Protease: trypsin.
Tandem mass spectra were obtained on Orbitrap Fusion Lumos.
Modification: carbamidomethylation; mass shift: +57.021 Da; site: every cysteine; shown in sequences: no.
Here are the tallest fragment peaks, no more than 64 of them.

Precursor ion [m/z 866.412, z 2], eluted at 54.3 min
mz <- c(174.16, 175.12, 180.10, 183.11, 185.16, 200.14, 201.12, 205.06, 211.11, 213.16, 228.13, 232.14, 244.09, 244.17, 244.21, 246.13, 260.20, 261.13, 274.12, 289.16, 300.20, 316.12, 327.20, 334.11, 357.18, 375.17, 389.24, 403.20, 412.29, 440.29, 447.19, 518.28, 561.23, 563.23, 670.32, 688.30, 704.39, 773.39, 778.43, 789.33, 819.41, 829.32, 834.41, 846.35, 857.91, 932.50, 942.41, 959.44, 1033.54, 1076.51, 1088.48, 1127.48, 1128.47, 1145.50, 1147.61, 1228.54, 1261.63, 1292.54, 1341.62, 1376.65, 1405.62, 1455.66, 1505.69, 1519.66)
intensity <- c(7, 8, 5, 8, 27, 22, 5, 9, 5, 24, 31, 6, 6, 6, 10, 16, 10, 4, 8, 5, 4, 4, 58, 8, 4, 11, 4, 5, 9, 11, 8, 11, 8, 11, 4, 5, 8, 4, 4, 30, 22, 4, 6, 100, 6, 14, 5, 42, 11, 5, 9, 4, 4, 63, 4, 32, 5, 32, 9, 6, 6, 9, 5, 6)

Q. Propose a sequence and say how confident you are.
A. VINIM[+15.9949]GEIGPECNNR, probability 99%

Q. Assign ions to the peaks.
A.
y1 175.12
a2 185.16
int(IN-CO) 200.14
int(M[+15.9949]G) 205.06
b2 213.16
int(IN) 228.13
int(IM[+15.9949]) 261.13
y2 289.16
b3 327.20
int(M[+15.9949]GE) 334.11
int(GEIG) 357.18
int(NIM[+15.9949]) 375.17
y3 403.20
a4 412.29
b4 440.29
int(IM[+15.9949]GE) 447.19
y4 563.23
b7 773.39
y6 789.33
y7-NH3 829.32
p-CH4SO²⁺ 834.41
y7 846.35
y8-NH3 942.41
y8 959.44
y9 1088.48
y10-H2O 1127.48
y10-NH3 1128.47
y10 1145.50
y11-CH4SO 1228.54
y11 1292.54
y12-CH4SO 1341.62
y12 1405.62
y13-CH4SO 1455.66
y13 1519.66